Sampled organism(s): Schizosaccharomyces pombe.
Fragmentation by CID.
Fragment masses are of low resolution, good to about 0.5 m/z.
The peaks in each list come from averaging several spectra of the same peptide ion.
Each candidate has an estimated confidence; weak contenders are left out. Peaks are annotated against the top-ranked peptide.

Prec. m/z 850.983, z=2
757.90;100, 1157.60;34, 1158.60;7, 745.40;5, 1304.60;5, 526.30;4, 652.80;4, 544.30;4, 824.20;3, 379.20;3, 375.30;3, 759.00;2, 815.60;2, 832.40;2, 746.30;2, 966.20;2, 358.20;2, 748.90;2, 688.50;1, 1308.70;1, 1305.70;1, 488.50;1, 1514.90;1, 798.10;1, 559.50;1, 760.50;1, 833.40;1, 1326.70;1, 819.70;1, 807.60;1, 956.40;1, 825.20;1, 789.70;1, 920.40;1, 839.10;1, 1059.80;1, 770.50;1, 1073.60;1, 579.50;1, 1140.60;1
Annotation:
375.30  y3
745.40  y7
1157.60  y11
1304.60  y12
652.80  y12++
757.90  y14++
544.30  b5
379.20  b4-H2O
526.30  b5-H2O
815.60  a8
746.30  y7 13C
1158.60  y11 13C
1305.70  y12 13C
Potential peptides:
1. SVPLFPTTLGEALSLR (confidence 99%)
Calculated monoisotopic mass: 1699.9509 Da
Bond coverage: 5 of 15